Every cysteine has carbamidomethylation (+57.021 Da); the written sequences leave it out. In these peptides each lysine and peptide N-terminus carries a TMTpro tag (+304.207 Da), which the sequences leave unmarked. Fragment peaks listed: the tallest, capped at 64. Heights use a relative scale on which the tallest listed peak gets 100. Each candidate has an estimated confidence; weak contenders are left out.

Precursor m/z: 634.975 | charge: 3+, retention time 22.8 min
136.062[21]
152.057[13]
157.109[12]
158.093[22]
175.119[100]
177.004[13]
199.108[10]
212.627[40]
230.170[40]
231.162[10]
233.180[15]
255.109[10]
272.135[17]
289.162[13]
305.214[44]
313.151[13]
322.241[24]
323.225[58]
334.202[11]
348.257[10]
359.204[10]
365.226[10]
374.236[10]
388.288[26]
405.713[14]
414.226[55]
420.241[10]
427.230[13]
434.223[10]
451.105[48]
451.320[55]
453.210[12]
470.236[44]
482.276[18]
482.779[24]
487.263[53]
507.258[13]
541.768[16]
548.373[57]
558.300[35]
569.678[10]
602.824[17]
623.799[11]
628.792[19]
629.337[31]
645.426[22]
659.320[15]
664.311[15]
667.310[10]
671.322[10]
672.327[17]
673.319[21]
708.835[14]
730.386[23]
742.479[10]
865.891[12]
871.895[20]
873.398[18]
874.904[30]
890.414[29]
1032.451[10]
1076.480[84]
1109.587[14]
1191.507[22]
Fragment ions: y_1+ at 175.119, y_2+ at 289.162, y_4+ at 487.263, y_5+ at 558.300, y_6+ at 629.337, y_7+ at 730.386, y_8+ at 890.414, y_10+ at 1076.480, y_11+ at 1191.507, b_1++ at 231.162, b_4++ at 414.226, b_6++ at 507.258, b_9++ at 673.319, b_10++ at 708.835, y_1-H2O+ at 157.109, y_1-NH3+ at 158.093, y_2-NH3+ at 272.135, y_4-NH3+ at 470.236, b_4-NH3++ at 405.713, b_5-NH3++ at 434.223, b_8-H2O++ at 628.792, b_9-H2O++ at 664.311, internal PT at 199.108, internal PTN at 313.151, tag ion at 305.214
Match: RNHDGECTAAPTNR
P(correct): 0.90
Mods: only the fixed ones | Monoisotopic mass: 1901.9087 Da | Matched intensity: 48% | Bond coverage: 10 of 13 | From protein: Nuclear pore complex protein Nup160 (Nup160, Q9Z0W3)

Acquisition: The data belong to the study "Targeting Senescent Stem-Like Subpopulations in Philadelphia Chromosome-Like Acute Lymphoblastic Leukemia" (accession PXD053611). Species: Mus musculus. Cells were lysed, digested, desalted and labelled with TMT16, then pooled. The pool was separated by high-pH HPLC into 40 fractions concatenated to 20. Phosphopeptides were enriched with TiO2 and analysed on a Q Exactive HF. Sample conditions: run type: fraction series; material: leukemia cells from xenograft; health: CRLF2-rearranged Ph-like B-cell acute lymphoblastic leukemia; treatment: ruxolitinib in vivo; extract: TiO2 phosphopeptide enrichment; mixed channels: ruxolitinib 0, 3, 7, 28, 56 days in two xenograft models; fraction: 18. Proteins were cut into peptides with trypsin. Acquisition details: instrument Q Exactive HF, fragmentation HCD.